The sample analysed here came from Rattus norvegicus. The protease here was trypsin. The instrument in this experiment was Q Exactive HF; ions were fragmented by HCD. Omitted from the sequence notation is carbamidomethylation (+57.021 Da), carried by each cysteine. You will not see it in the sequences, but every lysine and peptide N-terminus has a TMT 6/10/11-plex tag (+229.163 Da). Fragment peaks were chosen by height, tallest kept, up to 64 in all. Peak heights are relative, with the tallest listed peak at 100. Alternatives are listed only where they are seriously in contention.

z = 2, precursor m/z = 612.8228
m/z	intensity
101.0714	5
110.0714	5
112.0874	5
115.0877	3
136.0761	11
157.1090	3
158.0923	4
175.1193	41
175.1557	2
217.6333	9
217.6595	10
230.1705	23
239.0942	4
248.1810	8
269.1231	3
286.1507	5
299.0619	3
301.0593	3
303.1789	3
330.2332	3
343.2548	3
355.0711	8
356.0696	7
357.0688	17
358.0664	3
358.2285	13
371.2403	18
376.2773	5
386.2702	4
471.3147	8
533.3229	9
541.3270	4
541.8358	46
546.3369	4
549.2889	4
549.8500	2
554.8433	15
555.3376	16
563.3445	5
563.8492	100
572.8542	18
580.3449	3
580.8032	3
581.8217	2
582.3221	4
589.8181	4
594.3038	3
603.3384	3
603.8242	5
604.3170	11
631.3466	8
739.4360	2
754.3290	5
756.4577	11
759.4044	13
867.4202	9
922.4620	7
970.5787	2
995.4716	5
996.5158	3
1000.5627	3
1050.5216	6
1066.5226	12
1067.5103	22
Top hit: QLCQYQR (prob. 0.99)
Modified residues: only the fixed ones
Calculated monoisotopic mass: 1223.6284 Da
Precursor mass error: +2.2 ppm
Cleavages seen: 6 of 6
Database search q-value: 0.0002
Measured neutral mass: 1223.631 Da
Peaks accounted for:
101.0714	5	immonium Q
110.0714	5	?
112.0874	5	immonium R-NH3
115.0877	3	?
136.0761	11	immonium Y
157.1090	3	y1-H2O
158.0923	4	y1-NH3
175.1193	41	y1
175.1557	2	?
217.6333	9	?
217.6595	10	?
230.1705	23	whole tag
239.0942	4	?
248.1810	8	?
269.1231	3	?
286.1507	5	y2-NH3
299.0619	3	?
301.0593	3	?
303.1789	3	y2
330.2332	3	a1
343.2548	3	?
355.0711	8	?
356.0696	7	?
357.0688	17	?
358.0664	3	?
358.2285	13	b1
371.2403	18	?
376.2773	5	?
386.2702	4	?
471.3147	8	b2
533.3229	9	?
541.3270	4	?
541.8358	46	?
546.3369	4	?
549.2889	4	?
549.8500	2	?
554.8433	15	?
555.3376	16	?
563.3445	5	?
563.8492	100	?
572.8542	18	?
580.3449	3	?
580.8032	3	?
581.8217	2	?
582.3221	4	?
589.8181	4	?
594.3038	3	y4
603.3384	3	a3
603.8242	5	parent-H2O++
604.3170	11	parent-NH3++
631.3466	8	b3
739.4360	2	?
754.3290	5	y5
756.4577	11	?
759.4044	13	b4
867.4202	9	y6
922.4620	7	b5
970.5787	2	?
995.4716	5	?
996.5158	3	?
1000.5627	3	?
1050.5216	6	b6
1066.5226	12	?
1067.5103	22	?